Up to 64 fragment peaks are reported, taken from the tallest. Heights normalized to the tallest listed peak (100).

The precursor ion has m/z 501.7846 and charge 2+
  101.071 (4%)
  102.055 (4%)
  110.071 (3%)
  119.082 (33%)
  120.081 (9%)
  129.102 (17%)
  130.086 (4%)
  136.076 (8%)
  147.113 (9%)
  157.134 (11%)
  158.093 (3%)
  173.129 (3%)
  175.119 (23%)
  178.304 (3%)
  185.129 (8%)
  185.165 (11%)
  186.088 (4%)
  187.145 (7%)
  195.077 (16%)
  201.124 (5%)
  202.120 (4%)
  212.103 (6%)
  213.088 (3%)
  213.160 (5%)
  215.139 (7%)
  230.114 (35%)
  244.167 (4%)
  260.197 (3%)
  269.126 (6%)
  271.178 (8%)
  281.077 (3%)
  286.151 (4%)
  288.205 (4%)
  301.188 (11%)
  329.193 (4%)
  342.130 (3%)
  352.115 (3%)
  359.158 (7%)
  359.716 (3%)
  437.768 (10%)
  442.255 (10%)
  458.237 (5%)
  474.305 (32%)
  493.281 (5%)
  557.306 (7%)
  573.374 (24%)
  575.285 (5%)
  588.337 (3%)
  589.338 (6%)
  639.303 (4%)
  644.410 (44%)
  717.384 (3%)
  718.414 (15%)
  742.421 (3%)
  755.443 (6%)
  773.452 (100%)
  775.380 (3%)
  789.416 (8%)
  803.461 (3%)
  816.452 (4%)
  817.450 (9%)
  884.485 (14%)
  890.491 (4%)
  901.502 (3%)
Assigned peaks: y1 +R = 175.119, y2 +L = 288.205, y4 +SV = 474.305, y5 +V = 573.374, y6 +A = 644.410, y7 +E = 773.452, b2 +TQ = 230.114, b3 +E = 359.158, y1-17 = 158.093, y2-17 = 271.178, y7-18 = 755.443, y8-17 = 884.485, y8-18(2+) = 442.255, b2-18 = 212.103, b2-17 = 213.088, b3-17 = 342.130, a2 = 202.120, internal-VL-28 = 185.165, internal-VL = 213.160, imm(Q) = 101.071, imm(E) = 102.055
Peptide candidates:
* TQEAVSVLR: 99%
Molecular formula: C42H75N13O15; Monoisotopic mass: 1001.5506 Da; Intensity explained: 55%; Neutral mass: 1001.555 Da; Order not shown by the fragments: T1-Q2, S6-V7

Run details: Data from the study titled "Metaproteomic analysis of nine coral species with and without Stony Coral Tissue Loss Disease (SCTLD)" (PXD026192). Proteins were cut into peptides with trypsin. Note that the instrument was Orbitrap Fusion Lumos.